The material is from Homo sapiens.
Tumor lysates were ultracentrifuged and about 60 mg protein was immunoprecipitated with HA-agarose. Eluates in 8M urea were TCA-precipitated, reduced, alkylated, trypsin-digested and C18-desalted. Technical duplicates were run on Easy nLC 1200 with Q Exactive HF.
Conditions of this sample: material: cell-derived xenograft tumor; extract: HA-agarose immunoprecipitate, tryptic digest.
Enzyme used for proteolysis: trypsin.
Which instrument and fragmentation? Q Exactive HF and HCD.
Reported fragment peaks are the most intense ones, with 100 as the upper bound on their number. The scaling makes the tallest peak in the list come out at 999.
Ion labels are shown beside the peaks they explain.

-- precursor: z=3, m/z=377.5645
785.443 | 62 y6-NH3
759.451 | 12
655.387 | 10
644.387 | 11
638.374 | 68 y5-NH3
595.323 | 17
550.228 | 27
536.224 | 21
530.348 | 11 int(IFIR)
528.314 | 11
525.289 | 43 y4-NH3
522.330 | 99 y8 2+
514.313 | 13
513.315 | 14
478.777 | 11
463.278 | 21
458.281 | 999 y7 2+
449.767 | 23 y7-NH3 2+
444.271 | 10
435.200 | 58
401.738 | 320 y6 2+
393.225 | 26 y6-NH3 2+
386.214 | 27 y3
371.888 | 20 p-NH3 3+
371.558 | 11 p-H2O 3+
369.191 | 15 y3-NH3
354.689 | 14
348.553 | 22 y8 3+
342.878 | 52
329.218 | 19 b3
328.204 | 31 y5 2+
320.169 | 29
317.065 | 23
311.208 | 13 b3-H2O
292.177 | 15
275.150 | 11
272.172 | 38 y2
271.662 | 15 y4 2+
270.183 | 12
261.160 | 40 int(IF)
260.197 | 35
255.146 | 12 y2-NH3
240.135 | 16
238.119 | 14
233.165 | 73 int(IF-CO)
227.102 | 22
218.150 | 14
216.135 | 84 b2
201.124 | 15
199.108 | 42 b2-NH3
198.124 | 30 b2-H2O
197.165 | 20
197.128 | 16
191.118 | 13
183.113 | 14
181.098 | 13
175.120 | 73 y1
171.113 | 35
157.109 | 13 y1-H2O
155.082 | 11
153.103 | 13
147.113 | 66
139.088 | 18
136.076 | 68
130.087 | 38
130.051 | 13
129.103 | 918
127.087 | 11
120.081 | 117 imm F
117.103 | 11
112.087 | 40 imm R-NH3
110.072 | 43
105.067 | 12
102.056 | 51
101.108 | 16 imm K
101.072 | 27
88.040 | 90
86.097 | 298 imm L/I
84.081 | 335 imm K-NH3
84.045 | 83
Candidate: SKIFIRNPR
How sure: 0.99
PTMs: none
Formula: C51H87N17O12
Calculated monoisotopic mass: 1129.6720 Da
Mass error: -0.3 ppm
Share of listed intensity explained: 59%
Taxon: Homo sapiens